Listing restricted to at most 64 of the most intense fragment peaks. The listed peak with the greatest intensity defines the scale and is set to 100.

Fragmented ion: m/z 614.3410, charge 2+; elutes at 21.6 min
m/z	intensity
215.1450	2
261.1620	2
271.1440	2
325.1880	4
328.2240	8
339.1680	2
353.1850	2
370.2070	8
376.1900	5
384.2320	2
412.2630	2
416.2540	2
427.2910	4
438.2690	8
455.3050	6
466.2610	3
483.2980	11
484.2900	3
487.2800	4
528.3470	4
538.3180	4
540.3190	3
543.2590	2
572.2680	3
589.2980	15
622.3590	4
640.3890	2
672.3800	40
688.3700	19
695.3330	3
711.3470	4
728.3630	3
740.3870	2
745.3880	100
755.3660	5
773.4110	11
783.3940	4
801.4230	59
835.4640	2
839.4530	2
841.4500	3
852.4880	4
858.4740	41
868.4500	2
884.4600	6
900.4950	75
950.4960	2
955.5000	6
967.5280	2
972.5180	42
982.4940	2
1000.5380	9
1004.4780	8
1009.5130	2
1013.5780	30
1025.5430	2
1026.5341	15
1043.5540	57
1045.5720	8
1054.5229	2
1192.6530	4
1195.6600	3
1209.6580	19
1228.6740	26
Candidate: ALANLGVNVDNK (99%)
Precursor error: +4.5 ppm; Matched intensity: 47%; Cleavages seen: 8 of 11; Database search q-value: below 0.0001; Precursor neutral mass: 1226.667 Da
Fragment matches:
215.1450	2	unknown
261.1620	2	unknown
271.1440	2	internal GVN
325.1880	4	unknown
328.2240	8	unknown
339.1680	2	unknown
353.1850	2	b4-NH3+
370.2070	8	b4+
376.1900	5	y3+
384.2320	2	unknown
412.2630	2	unknown
416.2540	2	unknown
427.2910	4	unknown
438.2690	8	unknown
455.3050	6	unknown
466.2610	3	unknown
483.2980	11	b5+
484.2900	3	unknown
487.2800	4	unknown
528.3470	4	unknown
538.3180	4	unknown
540.3190	3	b6+
543.2590	2	unknown
572.2680	3	y5-NH3+
589.2980	15	y5+
622.3590	4	b7-NH3+
640.3890	2	unknown
672.3800	40	unknown
688.3700	19	y6+
695.3330	3	unknown
711.3470	4	unknown
728.3630	3	y7-NH3+
740.3870	2	unknown
745.3880	100	y7+
755.3660	5	unknown
773.4110	11	unknown
783.3940	4	unknown
801.4230	59	unknown
835.4640	2	b9-NH3+
839.4530	2	unknown
841.4500	3	y8-NH3+
852.4880	4	unknown
858.4740	41	y8+
868.4500	2	unknown
884.4600	6	unknown
900.4950	75	unknown
950.4960	2	b10-NH3+
955.5000	6	y9-NH3+
967.5280	2	b10+
972.5180	42	y9+
982.4940	2	unknown
1000.5380	9	unknown
1004.4780	8	unknown
1009.5130	2	unknown
1013.5780	30	unknown
1025.5430	2	y10-H2O+
1026.5341	15	y10-NH3+
1043.5540	57	y10+
1045.5720	8	unknown
1054.5229	2	unknown
1192.6530	4	unknown
1195.6600	3	unknown
1209.6580	19	unknown
1228.6740	26	unknown
Probable co-eluting peptide: TLIVEGQAQLR/2 at m/z 614.36, with b3+ 328.2240, y6+ 672.3800, y7+ 801.4230, y8+ 900.4950, y9+ 1013.5780

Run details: Biological source: Phytophthora nicotianae. Sample details: material: zoospore flagella membrane fraction; time: zoospore stage; medium: V8 liquid medium, then 2% water agar for 7 days, zoospores released in water; extract: membrane-enriched (Mem-PER), SDS-PAGE gel band in-gel tryptic digest. Proteolysis: trypsin. Acquisition was done on timsTOF Pro.